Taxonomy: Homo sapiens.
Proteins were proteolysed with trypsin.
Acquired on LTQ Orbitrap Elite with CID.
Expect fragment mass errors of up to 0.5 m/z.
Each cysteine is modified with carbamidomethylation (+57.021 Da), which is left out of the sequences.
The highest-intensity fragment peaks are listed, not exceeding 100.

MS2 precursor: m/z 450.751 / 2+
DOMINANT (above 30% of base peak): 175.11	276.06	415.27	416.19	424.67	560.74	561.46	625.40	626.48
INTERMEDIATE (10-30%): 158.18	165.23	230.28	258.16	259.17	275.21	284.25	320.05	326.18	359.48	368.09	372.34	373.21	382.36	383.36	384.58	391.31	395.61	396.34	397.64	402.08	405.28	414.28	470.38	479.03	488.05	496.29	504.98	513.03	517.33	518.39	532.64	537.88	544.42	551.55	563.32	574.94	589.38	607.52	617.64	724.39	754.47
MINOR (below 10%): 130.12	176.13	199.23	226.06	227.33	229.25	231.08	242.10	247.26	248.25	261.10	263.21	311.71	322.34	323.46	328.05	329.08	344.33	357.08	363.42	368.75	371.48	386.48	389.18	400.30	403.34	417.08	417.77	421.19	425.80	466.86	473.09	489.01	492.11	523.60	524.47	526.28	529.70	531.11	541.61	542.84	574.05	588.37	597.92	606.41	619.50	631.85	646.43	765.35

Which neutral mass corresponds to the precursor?
With 1.00728 as the proton mass, (m/z − 1.00728) × 2 = 899.487 Da.

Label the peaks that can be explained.
284.25: y2, 383.36: y3, 625.40: y5, 276.06: b2, 405.28: b3, 754.47: b6, 130.12: y1-NH3, 258.16: b2-H2O, 626.48: y5 M+1

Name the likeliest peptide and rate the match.
FQEIVHK
Est. probability: 90%

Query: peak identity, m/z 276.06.
That peak, m/z 276.06, is b2: the first 2 residues (FQ), charge 1+.